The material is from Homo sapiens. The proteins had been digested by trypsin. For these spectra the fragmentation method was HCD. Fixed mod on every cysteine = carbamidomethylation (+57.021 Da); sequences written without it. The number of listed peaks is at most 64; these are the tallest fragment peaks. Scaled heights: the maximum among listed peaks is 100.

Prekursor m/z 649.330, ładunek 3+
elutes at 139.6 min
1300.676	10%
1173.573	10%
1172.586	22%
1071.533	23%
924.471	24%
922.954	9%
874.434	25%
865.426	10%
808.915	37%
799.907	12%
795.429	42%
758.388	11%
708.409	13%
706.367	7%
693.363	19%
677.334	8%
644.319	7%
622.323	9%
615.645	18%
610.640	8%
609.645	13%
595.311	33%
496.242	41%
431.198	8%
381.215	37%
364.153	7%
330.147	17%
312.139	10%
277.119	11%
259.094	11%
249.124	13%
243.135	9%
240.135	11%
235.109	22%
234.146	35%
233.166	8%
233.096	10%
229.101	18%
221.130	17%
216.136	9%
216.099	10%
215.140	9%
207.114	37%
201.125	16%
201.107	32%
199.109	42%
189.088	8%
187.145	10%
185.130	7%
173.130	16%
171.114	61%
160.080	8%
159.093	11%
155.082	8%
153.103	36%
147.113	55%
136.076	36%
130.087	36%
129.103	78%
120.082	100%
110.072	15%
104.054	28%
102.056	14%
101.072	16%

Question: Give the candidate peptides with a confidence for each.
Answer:
1. TPMTSQKTFESLVDFSK	99%

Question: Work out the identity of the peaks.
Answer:
m/z 101.072: Q immonium
m/z 102.056: E immonium
m/z 104.054: M immonium
m/z 120.082: F immonium
m/z 129.103: y1-H2O
m/z 130.087: y1-NH3
m/z 147.113: y1
m/z 171.114: a2
m/z 173.130: int. SL-CO
m/z 189.088: int. TS
m/z 199.109: b2
m/z 201.107: int. PM-CO
m/z 201.125: int. SL
m/z 207.114: int. FS-CO
m/z 216.099: int. SQ
m/z 216.136: y2-H2O
m/z 221.130: int. TF-CO
m/z 229.101: int. PM
m/z 233.096: int. MT
m/z 234.146: y2
m/z 235.109: int. FS
m/z 249.124: int. TF
m/z 277.119: int. FE
m/z 312.139: b3-H2O
m/z 330.147: b3
m/z 364.153: int. FES
m/z 381.215: y3
m/z 431.198: b4
m/z 496.242: y4
m/z 595.311: y5
m/z 615.645: y16(3+)
m/z 706.367: y12-NH3(2+)
m/z 758.388: y13(2+)
m/z 795.429: y7
m/z 799.907: y14-H2O(2+)
m/z 808.915: y14(2+)
m/z 865.426: y15-H2O(2+)
m/z 874.434: y15(2+)
m/z 922.954: y16(2+)
m/z 924.471: y8
m/z 1071.533: y9
m/z 1172.586: y10
m/z 1300.676: y11